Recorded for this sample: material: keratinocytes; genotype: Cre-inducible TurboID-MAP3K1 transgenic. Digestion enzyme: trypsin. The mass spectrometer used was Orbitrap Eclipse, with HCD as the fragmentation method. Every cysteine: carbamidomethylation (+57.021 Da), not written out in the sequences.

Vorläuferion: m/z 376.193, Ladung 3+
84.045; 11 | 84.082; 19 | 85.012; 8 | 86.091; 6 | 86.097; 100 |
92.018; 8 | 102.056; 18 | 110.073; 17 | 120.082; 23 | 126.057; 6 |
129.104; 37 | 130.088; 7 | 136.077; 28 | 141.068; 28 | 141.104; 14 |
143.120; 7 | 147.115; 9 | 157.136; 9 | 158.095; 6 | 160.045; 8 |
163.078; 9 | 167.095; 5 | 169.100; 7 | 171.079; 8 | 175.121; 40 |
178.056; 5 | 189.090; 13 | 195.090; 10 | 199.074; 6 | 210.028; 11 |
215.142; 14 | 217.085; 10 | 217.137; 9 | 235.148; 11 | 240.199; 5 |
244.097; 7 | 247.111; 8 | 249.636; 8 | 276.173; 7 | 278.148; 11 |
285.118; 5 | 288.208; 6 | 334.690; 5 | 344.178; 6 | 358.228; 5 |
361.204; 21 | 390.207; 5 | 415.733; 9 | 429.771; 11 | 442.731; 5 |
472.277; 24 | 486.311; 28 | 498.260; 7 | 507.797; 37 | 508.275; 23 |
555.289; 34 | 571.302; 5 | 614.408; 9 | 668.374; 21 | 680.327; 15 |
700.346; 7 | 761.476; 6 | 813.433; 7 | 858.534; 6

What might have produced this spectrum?
LESELGHWR
ID confidence: near certain, 99%

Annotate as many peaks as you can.
86.097,imm. L/I
175.121,y(1)
555.289,y(4)
668.374,y(5)
361.204,y(2)
102.056,imm. E
110.073,imm. H
215.142,a(2)
84.045,imm. E-H2O
278.148,y(4)²⁺
249.636,y(3)²⁺
158.095,y(1)-NH3
344.178,y(2)-NH3
442.731,y(7)²⁺
390.207,y(6)-H2O²⁺
334.690,y(5)²⁺

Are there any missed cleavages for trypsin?
There are none.